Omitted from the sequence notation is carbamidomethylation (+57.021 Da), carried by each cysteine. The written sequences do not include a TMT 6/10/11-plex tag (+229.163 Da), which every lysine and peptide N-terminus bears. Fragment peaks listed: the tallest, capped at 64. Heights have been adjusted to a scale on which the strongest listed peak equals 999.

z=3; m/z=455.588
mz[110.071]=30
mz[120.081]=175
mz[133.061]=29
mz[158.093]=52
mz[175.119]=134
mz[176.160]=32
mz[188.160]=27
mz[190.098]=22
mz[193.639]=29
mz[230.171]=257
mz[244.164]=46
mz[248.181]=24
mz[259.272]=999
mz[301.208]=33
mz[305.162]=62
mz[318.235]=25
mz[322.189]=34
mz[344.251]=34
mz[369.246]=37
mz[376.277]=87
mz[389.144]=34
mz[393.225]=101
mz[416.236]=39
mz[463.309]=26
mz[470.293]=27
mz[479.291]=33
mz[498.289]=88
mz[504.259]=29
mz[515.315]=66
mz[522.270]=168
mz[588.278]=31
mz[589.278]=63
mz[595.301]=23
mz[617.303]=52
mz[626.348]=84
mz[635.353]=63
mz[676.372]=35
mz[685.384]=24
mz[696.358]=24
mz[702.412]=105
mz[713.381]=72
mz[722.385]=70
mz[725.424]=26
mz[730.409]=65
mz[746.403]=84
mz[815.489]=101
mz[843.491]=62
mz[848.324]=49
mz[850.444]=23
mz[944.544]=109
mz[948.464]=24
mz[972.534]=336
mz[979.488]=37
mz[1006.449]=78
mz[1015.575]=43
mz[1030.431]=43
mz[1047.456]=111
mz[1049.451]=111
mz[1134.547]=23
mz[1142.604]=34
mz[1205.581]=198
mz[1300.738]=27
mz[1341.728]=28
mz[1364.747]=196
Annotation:
y1 +R	175.12
y2 +F	322.19
y3 +A	393.23
y4 +E	522.27
y5 +I	635.35
y6 +S	722.39
y7 +Q	850.44
y8 +E	979.49
b1 2+ +R	193.64
b2 +E	515.32
b4 +QS	730.41
b5 +I	843.49
b6 +E	972.53
y1-NH3	158.09
y2-NH3	305.16
y4-H2O	504.26
b2-NH3	498.29
b3-NH3	626.35
b4-NH3	713.38
a4	702.41
a6	944.54
precursor	1364.75
immonium F	120.08
whole tag	230.17
What it could be:
- REQSIEAFR (prob. 0.99)
PTMs: only the fixed ones

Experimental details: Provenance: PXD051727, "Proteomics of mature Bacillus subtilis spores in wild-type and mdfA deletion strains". Taxon: Bacillus subtilis PY79. The enzyme used for digestion was trypsin. MS/MS acquired on Orbitrap Fusion.